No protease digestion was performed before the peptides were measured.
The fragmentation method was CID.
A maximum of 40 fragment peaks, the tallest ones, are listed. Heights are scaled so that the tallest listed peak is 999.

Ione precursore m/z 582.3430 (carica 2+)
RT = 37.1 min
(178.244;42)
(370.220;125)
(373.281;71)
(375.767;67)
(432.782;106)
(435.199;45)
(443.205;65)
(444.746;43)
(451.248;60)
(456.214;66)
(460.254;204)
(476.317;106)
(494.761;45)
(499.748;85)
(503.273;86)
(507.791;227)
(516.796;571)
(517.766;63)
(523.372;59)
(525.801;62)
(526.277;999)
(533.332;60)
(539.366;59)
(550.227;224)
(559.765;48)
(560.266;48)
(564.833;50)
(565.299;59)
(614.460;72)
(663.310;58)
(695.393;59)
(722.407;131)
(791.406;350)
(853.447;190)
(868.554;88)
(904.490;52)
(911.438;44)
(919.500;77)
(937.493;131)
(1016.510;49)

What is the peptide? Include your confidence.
{"YRDDLKKLL": "99%"}

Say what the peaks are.
y3 373.28, b3 435.20, b7-H2O++ 451.25, b7++ 460.25, b8-H2O++ 507.79, b8++ 516.80, b4 550.23, y5 614.46, b5 663.31, b6 791.41, b7 919.50

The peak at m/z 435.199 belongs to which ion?
Ion: b3. m/z: 435.199. Corresponds to the first 3 residues (YRD), charge 1+.

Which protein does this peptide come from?
Protein S100-A8 (S100A8, P05109), residues 30 to 38.

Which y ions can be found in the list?
y3 and y5.

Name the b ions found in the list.
b3, b4, b5, b6, b7 and b8.